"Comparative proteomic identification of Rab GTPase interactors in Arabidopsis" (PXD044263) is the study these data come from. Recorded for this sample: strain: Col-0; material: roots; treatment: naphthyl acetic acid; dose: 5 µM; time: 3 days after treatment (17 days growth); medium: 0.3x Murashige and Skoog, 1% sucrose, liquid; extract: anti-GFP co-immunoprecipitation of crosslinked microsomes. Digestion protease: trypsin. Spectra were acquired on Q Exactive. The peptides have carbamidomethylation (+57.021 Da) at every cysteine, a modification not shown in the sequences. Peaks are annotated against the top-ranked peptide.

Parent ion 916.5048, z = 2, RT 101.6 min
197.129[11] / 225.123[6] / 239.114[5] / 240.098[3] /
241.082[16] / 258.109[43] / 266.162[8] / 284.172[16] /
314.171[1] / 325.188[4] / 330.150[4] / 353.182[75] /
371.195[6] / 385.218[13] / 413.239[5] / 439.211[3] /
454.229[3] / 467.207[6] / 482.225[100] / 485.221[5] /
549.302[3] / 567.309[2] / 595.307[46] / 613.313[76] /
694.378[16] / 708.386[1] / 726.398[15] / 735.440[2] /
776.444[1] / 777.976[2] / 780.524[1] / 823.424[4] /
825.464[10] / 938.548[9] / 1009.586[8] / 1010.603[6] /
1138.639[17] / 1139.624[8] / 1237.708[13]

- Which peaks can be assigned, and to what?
  284.172: y2 +HK, 385.218: y3 +T, 613.313: y5 +PM, 726.398: y6 +L, 825.464: y7 +V, 938.548: y8 +I, 1009.586: y9 +A, 1138.639: y10 +E, 1237.708: y11 +V, 225.123: b2 +[Gln->pyro-Glu]-QI, 353.182: b3 +Q, 482.225: b4 +E, 595.307: b5 +L, 694.378: b6 +V, 823.424: b7 +E, 266.162: y2-H2O, 708.386: y6-H2O, 197.129: a2, 325.188: a3, 454.229: a4, 239.114: internal-TH, 240.098: internal-QE-H2O, 258.109: internal-QE, 314.171: internal-EAI, 330.150: internal-PMT, 371.195: internal-IQE, 413.239: internal-LVEA, 467.207: internal-PMTH

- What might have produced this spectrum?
  [Gln->pyro-Glu]-QIQELVEAIVLPMTHK (prob. 0.99)

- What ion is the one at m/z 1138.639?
  The ion y10 gives the peak at m/z 1138.639; it corresponds to the last 10 residues (EAIVLPMTHK), charge 1+.